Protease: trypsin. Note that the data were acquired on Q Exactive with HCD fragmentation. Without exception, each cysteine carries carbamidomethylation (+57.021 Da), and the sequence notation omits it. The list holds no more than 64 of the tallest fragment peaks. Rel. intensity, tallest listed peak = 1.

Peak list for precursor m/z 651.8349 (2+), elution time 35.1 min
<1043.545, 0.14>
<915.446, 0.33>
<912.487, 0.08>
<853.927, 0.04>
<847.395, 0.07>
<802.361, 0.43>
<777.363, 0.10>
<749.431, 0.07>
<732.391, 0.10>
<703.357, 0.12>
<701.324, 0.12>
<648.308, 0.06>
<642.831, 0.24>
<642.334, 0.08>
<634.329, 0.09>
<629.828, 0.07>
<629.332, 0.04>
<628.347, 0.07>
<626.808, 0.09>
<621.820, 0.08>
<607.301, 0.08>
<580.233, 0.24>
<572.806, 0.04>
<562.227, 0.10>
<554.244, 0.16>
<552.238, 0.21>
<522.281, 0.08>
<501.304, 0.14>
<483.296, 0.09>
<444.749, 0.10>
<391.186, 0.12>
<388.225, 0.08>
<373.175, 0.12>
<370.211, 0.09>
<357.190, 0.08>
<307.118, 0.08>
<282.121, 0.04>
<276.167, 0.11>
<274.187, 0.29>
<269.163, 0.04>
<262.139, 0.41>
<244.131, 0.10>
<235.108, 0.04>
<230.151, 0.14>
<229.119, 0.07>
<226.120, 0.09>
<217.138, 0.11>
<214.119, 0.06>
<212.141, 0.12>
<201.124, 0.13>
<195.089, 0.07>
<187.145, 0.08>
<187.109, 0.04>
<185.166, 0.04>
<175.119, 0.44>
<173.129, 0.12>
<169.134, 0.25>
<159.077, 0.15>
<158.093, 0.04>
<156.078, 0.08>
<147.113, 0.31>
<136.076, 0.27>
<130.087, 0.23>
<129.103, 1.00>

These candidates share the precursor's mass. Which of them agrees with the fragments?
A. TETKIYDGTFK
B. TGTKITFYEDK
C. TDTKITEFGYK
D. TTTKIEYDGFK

B; TGTKITFYEDK. Count the b and y ions that match: 1 for A, 15 for B, 1 for C and 1 for D.

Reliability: high
Annotation: 147.113 -> y1+, 262.139 -> y2+, 391.186 -> y3+, 554.244 -> y4+, 701.324 -> y5+, 802.361 -> y6+, 915.446 -> y7+, 1043.545 -> y8+, 522.281 -> y8++, 572.806 -> y9++, 159.077 -> b2+, 388.225 -> b4+, 501.304 -> b5+, 749.431 -> b7+, 912.487 -> b8+, 129.103 -> y1-H2O+, 130.087 -> y1-NH3+, 244.131 -> y2-H2O+, 373.175 -> y3-H2O+, 370.211 -> b4-H2O+, 483.296 -> b5-H2O+, 732.391 -> b7-NH3+, 642.831 -> p-H2O++, 212.141 -> int TK-H2O, 230.151 -> int TK, 136.076 -> Y immonium